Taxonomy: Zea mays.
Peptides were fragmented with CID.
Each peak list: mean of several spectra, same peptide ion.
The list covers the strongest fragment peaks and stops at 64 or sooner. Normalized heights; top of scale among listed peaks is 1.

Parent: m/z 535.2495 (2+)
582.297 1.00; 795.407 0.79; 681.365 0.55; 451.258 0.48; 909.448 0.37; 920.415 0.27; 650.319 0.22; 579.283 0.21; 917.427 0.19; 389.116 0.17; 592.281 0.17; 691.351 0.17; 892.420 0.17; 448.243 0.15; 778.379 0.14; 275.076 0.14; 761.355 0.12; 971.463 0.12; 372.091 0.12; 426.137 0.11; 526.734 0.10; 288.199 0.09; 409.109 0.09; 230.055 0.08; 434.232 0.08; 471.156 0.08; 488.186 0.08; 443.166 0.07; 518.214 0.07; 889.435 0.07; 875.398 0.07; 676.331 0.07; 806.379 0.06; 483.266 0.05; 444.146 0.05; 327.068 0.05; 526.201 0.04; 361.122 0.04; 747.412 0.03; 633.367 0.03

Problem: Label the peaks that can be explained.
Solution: 288.199 (y(2) +LR), 451.258 (y(3) +Y), 582.297 (y(4) +M), 681.365 (y(5) +V), 795.407 (y(6) +N), 909.448 (y(7) +N), 275.076 (b(2) +C(cam)N), 389.116 (b(3) +N), 488.186 (b(4) +V), 434.232 (y(3)-NH3), 778.379 (y(6)-NH3), 892.420 (y(7)-NH3), 372.091 (b(3)-NH3), 471.156 (b(4)-NH3), 361.122 (a(3)), 526.734 (parent-NH3²⁺)

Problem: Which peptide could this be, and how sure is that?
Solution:
1. C(cam)NNVMYLR (prob. 0.99)